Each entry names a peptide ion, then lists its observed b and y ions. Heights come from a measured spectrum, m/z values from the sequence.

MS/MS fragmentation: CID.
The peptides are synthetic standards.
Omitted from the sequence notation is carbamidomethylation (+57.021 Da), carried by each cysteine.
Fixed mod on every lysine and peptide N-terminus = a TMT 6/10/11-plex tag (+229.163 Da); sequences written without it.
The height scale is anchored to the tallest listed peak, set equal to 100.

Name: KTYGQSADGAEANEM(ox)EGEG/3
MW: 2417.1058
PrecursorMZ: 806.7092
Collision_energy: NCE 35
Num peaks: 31
262.103 1 y3
294.218 1 b1(2+)
344.742 1 b2(2+)
391.146 4 y4
454.784 2 b4(2+)
518.813 12 b5(2+)
538.181 6 y5
562.329 9 b6(2+)
597.848 27 b7(2+)
655.361 30 b8(2+)
667.224 6 y6
683.872 9 b9(2+)
688.476 2 b2
719.391 100 b10(2+)
781.267 22 y7
783.912 97 b11(2+)
819.430 69 b12(2+)
852.304 14 y8
876.452 49 b13(2+)
908.561 1 b4
940.973 73 b14(2+)
981.347 12 y9
1014.491 61 b15(2+)
1036.619 1 b5
1052.384 2 y10
1079.012 46 b16(2+)
1107.523 18 b17(2+)
1109.405 4 y11
1123.651 1 b6
1224.432 4 y12
1309.715 1 b8

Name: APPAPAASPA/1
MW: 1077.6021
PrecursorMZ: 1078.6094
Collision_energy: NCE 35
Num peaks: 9
495.313 3 b3
513.267 6 y6
566.350 10 b4
681.357 1 y8
734.440 4 b6
778.409 100 y9
805.477 10 b7
892.509 20 b8
989.562 2 b9

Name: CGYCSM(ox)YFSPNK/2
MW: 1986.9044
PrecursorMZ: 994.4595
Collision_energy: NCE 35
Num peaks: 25
376.276 42 y1
390.201 12 b1
447.222 11 b2
490.319 5 y2
566.289 7 y7(2+)
587.371 100 y3
610.286 19 b3
674.403 56 y4
689.820 6 y9(2+)
770.316 35 b4
771.352 18 y10(2+)
799.863 8 y11(2+)
821.472 34 y5
857.348 22 b5
984.535 21 y6
1004.384 5 b6
1131.571 2 y7
1167.447 22 b7
1218.603 10 y8
1314.516 54 b8
1378.633 4 y9
1401.547 30 b9
1541.697 2 y10
1598.718 1 y11
1612.643 26 b11

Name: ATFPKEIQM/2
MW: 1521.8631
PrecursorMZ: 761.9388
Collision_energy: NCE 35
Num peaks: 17
301.207 12 b1
402.255 17 b2
487.781 2 y6(2+)
502.321 8 b5(2+)
549.323 21 b3
561.315 2 y7(2+)
566.842 70 b6(2+)
623.384 69 b7(2+)
646.376 3 b4
687.413 100 b8(2+)
877.501 3 y5
974.554 52 y6
1003.634 1 b5
1121.623 17 y7
1132.677 5 b6
1222.670 23 y8
1245.761 6 b7

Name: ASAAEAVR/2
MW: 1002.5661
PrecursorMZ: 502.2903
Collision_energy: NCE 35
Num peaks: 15
175.119 34 y1
273.156 8 y5(2+)
274.187 3 y2
301.207 13 b1
345.224 71 y3
388.239 8 b2
459.276 16 b3
474.267 6 y4
530.314 23 b4
545.304 6 y5
616.341 11 y6
659.356 100 b5
703.373 31 y7
730.393 89 b6
829.462 51 b7

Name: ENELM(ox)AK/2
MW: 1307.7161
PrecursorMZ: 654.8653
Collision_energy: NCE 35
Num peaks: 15
354.220 5 y4(2+)
359.213 47 b1
376.276 57 y1
418.741 1 y5(2+)
447.313 44 y2
473.256 28 b2
475.763 7 y6(2+)
594.348 28 y3
602.298 100 b3
707.432 37 y4
715.382 59 b4
836.475 12 y5
862.418 17 b5
933.455 24 b6
950.518 29 y6

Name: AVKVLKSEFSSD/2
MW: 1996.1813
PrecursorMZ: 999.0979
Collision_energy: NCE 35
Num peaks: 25
301.207 6 b1
400.276 4 b2
455.177 2 y4
514.759 5 y7(2+)
571.301 4 y8(2+)
584.220 3 y5
620.835 1 y9(2+)
663.976 70 b6(2+)
671.252 4 y6
707.492 26 b7(2+)
757.534 52 b3
772.013 100 b8(2+)
799.464 14 y10(2+)
845.547 100 b9(2+)
856.602 35 b4
889.063 79 b10(2+)
932.579 99 b11(2+)
969.686 48 b5
1028.510 31 y7
1141.594 30 y8
1240.662 19 y9
1326.944 6 b6
1543.019 3 b8
1597.920 7 y10
1690.087 1 b9

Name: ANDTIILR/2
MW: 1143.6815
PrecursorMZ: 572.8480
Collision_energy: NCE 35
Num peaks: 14
175.119 12 y1
288.203 3 y2
301.207 5 b1
401.287 4 y3
415.250 5 b2
514.371 4 y4
530.277 100 b3
615.419 98 y5
631.325 12 b4
730.446 4 y6
744.409 41 b5
844.489 11 y7
857.493 44 b6
970.577 28 b7

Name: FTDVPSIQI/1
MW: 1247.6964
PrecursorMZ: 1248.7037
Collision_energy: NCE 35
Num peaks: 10
377.239 3 b1
478.286 4 b2
557.329 6 y5
593.313 100 b3
656.398 3 y6
692.382 87 b4
789.434 4 b5
876.466 16 b6
989.551 40 b7
1117.609 39 b8

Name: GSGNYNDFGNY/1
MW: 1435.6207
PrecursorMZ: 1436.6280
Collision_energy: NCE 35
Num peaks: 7
545.288 7 b4
708.351 8 b5
822.394 14 b6
937.421 100 b7
1084.490 25 b8
1141.511 12 b9
1255.554 39 b10